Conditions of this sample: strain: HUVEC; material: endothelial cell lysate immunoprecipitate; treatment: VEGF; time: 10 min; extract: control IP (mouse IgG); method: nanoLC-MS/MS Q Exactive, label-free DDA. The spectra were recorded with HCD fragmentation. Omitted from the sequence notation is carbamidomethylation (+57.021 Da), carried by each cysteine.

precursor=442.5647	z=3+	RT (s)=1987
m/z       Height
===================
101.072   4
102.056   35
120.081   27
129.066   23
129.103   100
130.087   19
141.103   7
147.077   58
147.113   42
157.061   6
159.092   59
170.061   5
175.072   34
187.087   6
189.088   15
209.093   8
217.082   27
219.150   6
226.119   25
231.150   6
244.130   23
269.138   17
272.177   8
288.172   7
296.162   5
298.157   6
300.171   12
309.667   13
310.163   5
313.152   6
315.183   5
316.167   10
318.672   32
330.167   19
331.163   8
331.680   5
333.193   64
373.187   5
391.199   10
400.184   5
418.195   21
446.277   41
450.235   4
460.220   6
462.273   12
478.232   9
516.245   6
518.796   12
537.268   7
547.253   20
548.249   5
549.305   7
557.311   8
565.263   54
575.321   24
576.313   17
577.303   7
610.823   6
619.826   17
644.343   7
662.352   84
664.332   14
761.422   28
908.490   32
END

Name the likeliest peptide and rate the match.
SSDKFVSELWK (99%)

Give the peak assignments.
imm. E 102.056; imm. F 120.081; y1-H2O+ 129.103; y1-NH3+ 130.087; a2+ 147.077; y1+ 147.113; b2-H2O+ 157.061; imm. W 159.092; b2+ 175.072; internal SE-CO 189.088; internal SE 217.082; internal DK 244.130; internal LW-CO 272.177; internal LW 300.171; internal SDK-H2O 313.152; y2-H2O+ 315.183; y2-NH3+ 316.167; internal SEL 330.167; internal SDK 331.163; y5++ 331.680; y2+ 333.193; internal DKF 391.199; b4-H2O+ 400.184; b4+ 418.195; y3+ 446.277; internal KFVS 462.273; internal SDKF 478.232; internal SELW 516.245; y8++ 518.796; a5+ 537.268; b5-H2O+ 547.253; y4-H2O+ 557.311; b5+ 565.263; y4+ 575.321; y9++ 576.313; y10-H2O++ 610.823; y10++ 619.826; y5-H2O+ 644.343; y5+ 662.352; b6+ 664.332; y6+ 761.422; y7+ 908.490

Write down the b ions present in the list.
b2, b4, b5 and b6.